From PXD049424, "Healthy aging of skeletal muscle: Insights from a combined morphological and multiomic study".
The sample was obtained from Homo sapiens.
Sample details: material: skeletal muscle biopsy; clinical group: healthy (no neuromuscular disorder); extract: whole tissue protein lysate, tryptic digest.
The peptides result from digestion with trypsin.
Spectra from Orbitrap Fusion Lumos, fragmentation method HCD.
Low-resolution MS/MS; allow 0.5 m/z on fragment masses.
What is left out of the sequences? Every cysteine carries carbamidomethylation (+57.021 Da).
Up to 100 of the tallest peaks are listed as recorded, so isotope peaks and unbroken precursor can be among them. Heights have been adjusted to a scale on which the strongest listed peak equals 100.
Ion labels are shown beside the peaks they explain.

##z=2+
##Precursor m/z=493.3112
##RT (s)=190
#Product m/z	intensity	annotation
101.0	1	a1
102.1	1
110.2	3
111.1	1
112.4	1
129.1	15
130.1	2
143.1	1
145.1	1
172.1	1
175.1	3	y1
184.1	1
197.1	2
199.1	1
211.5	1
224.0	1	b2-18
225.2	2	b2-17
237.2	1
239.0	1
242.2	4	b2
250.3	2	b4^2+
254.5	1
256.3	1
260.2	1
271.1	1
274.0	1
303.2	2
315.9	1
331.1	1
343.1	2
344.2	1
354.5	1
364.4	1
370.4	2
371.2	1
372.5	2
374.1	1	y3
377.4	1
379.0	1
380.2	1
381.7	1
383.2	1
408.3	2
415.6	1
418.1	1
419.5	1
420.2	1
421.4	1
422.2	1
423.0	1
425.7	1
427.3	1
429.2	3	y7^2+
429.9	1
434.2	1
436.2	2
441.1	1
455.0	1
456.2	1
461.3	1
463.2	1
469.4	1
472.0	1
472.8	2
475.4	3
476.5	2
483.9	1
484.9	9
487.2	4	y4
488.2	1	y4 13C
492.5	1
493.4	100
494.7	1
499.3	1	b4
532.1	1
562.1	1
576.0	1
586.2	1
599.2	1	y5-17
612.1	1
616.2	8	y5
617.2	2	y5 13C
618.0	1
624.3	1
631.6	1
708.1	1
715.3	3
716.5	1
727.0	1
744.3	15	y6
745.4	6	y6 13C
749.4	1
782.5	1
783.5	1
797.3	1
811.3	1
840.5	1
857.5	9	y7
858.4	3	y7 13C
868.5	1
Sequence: KIKELQAR
Certainty: 50%
Competing matches: KLKELAQR, 35%; another sequence or form, 15%
Neutral mass: 984.608 Da